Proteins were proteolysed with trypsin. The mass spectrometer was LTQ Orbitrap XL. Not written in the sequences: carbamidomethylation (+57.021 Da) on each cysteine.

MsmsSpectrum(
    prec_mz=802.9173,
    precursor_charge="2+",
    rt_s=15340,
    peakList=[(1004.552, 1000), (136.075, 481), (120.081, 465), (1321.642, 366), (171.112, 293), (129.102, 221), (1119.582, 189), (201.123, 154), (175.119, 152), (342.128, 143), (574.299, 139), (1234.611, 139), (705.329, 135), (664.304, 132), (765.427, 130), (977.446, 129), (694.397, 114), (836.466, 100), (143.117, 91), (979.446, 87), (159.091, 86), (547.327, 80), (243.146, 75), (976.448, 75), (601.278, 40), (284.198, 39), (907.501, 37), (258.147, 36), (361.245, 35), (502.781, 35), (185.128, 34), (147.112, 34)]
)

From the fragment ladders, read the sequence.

Precursor: m/z 802.9173; charge: 2+; neutral mass: 1603.820 Da.

Beginning at water plus a proton (19.018), read the y ions from the C-terminus:
y1 147.112: +128.094 = K
y3 361.245: +214.133 = a mass that would fit L/I + T
y4 547.327: +186.082 = W
y5 694.397: +147.070 = F
y6 765.427: +71.030 = A
y7 836.466: +71.039 = A
y8 907.501: +71.035 = A
y9 1004.552: +97.051 = P
y10 1119.582: +115.030 = D
y11 1234.611: +115.029 = D
y12 1321.642: +87.031 = S
Taking the last y ion from MH+ leaves 283.19 = a stretch that the mass alone does not identify

Beginning at a proton (1.007), read the b ions from the N-terminus:
b2 171.112: +170.105 = a mass that would fit A + V, or G + L/I
b3 284.198: +113.086 = L/I
b? 601.278: +317.080 = a stretch that the mass alone does not identify

From these steps alone: [170.105]LSDDPAAAFW[214.133]K. Any L could be I.

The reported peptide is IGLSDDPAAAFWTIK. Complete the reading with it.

IG accounts for the 170.105 gap (calc. 170.106).
TI accounts for the 214.133 gap (calc. 214.132).
Total: 1603.825 Da calculated, 1603.820 Da from the precursor.

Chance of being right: 99%
Fragment annotation: y1 at 147.112, y3 at 361.245, y4 at 547.327, y5 at 694.397, y6 at 765.427, y7 at 836.466, y8 at 907.501, y9 at 1004.552, y9 2+ at 502.781, y10 at 1119.582, y11 at 1234.611, y12 at 1321.642, b2 at 171.112, b3 at 284.198, b6 at 601.278, y1-H2O at 129.102, a2 at 143.117, internal LS at 201.123, internal GLS at 258.147, imm(F) at 120.081, imm(W) at 159.091